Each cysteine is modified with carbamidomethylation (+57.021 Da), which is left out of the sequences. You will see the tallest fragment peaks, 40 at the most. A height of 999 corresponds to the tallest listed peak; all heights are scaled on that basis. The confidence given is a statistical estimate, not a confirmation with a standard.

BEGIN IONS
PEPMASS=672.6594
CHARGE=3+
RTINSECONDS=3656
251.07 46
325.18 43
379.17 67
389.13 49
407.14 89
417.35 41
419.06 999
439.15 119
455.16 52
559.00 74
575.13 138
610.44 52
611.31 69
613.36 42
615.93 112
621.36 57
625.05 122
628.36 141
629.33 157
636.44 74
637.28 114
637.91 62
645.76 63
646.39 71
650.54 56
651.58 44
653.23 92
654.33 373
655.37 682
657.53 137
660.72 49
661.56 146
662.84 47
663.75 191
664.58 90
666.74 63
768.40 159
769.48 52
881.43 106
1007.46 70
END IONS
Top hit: GERGEVYSEKLFTESER (confidence 90%)
Mods: none; Elemental formula: C86H134N24O32; Error: -1.6 ppm; Explained intensity: 21%; Cleavages seen: 6 of 16; From protein: Transcriptional/translational repressor BpuR (bpuR, O51076); Protein positions: 2-18; Measured neutral mass: 2014.956 Da
Marked peaks:
b3-H2O	325.18
b6-H2O	610.44
b6-NH3	611.31
y10^2+	613.36
b11-H2O^2+	615.93
y5	621.36
b11^2+	625.05
b6	628.36
precursor-H2O^3+	666.74
y6	768.40
y6 isotope	769.48
y7	881.43
b9	1007.46

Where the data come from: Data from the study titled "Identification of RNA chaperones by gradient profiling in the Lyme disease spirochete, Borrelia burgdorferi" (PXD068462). The biological material was derived from Borreliella burgdorferi. Gradient profiling of Borrelia burgdorferi lysate on a glycerol gradient to find RNA-binding proteins that co-sediment with small RNAs and nascent mRNAs. Proteins in each gradient fraction of one lysate were identified by label-free LC-MS/MS; candidate proteins were then tested for RNA chaperone activity in vitro. Conditions of this sample: run type: fraction series; strain: B31-5A4; material: cell lysate; medium: BSK-II medium; extract: glycerol gradient 10-40% fraction; fraction: fraction 5. The sample was digested using trypsin. MS2 spectra: CID, acquired on LTQ Orbitrap Velos. Fragment m/z values are accurate only to about 0.5.